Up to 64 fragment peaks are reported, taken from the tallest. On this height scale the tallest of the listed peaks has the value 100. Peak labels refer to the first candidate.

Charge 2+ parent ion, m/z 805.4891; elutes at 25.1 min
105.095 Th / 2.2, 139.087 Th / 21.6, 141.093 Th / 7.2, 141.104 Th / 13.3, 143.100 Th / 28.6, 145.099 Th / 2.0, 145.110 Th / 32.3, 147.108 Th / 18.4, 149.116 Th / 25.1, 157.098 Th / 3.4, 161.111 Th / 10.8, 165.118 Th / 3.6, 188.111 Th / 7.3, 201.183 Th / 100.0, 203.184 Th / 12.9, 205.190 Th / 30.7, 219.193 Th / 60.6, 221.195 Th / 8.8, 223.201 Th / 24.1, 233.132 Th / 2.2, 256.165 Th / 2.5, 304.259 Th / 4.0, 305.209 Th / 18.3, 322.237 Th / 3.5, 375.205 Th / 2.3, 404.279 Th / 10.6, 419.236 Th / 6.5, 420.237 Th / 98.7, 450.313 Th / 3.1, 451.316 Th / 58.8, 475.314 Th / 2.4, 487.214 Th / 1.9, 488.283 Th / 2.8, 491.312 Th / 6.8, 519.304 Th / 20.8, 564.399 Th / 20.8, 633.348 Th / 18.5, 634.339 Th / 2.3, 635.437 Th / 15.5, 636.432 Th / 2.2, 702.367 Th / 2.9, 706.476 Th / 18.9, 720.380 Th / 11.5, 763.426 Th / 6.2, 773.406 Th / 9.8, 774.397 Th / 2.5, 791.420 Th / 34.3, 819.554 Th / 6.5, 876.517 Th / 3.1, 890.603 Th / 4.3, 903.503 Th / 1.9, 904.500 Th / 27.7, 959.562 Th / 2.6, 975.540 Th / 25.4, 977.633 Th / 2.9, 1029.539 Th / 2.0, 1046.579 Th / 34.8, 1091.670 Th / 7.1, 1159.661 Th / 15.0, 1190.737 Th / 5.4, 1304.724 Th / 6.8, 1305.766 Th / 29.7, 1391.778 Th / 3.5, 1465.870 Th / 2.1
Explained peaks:
mz,ion
451.316,y(1) +K(+304.21)
564.399,y(2) +I
635.437,y(3) +A
706.476,y(4) +A
819.554,y(5) +I
890.603,y(6) +A
977.633,y(7) +S
1091.670,y(8) +N
1190.737,y(9) +V
420.237,b(1) +(+304.21)-D
519.304,b(2) +V
633.348,b(3) +N
720.380,b(4) +S
791.420,b(5) +A
904.500,b(6) +I
975.540,b(7) +A
1046.579,b(8) +A
1159.661,b(9) +I
702.367,b(4)-H2O
773.406,b(5)-H2O
774.397,b(5)-NH3
1029.539,b(8)-NH3
491.312,a(2)
763.426,a(5)
256.165,AIA internal
305.209,cleaved tag
Proposed sequence: (+304.21)-DVNSAIAAIK(+304.21)
Probability correct: 99%
Runners-up: none close
Chemical formula: C57[13C]14H124N18[15N]2O21 | Explained intensity: 49% | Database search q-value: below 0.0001 | Precursor neutral mass: 1608.964 Da | Order taken from the database: none

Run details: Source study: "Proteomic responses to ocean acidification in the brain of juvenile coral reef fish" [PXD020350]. Sample organism: Acanthochromis polyacanthus. Whole brain proteins from AllPrep flow-through, acetone precipitated, urea lysis, trypsin digestion, Sep-Pak desalting, iTRAQ 8-plex labelling of pooled samples, SCX fractionation into 15 fractions, nanoLC-MS/MS on Q Exactive HF, positive mode, top-10 HCD, three technical replicates. Conditions of this sample: material: whole brain; time: juvenile, 5 weeks old; extract: protein, tryptic peptides, SCX fractionated; mixed channels: control and elevated CO2 (short-term, long-term, inter-generational) for sensitive and tolerant parental phenotypes. Proteolytic enzyme: trypsin. MS instrument: Q Exactive HF.